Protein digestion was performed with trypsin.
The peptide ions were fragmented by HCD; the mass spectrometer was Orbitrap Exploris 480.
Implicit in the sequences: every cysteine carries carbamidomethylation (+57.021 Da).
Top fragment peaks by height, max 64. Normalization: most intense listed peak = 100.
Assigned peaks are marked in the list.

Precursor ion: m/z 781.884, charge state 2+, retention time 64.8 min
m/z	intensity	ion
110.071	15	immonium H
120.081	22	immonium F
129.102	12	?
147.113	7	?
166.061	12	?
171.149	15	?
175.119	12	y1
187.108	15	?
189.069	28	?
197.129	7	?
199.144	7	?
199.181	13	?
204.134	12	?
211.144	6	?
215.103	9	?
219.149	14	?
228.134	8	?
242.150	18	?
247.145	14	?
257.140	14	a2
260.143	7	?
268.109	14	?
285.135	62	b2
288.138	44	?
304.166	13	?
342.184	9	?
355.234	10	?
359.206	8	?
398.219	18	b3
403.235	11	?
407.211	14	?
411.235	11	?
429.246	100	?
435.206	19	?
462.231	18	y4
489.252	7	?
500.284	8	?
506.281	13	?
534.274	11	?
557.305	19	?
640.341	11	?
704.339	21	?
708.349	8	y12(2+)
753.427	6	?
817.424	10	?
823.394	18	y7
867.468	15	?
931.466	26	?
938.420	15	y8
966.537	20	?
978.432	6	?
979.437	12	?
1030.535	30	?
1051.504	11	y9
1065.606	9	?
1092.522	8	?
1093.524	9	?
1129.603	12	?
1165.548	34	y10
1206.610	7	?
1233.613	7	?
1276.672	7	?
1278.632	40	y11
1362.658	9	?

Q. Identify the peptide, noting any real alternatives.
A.
- FHLNLDFVDASER: 99%
Likely co-fragmented peptide: MGVFVVNIM[Oxidation]GAPGAGK/2 at m/z 782.40, with 147.113 (y1) | 189.069 (b2) | 204.134 (y2) | 288.138 (b3) | 429.246 (y5) | 435.206 (b4) | 500.284 (y6) | 534.274 (b5) | 557.305 (y7) | 704.339 (y8) | 817.424 (y9) | 931.466 (y10) | 1030.535 (y11) | 1129.603 (y12) | 1276.672 (y13)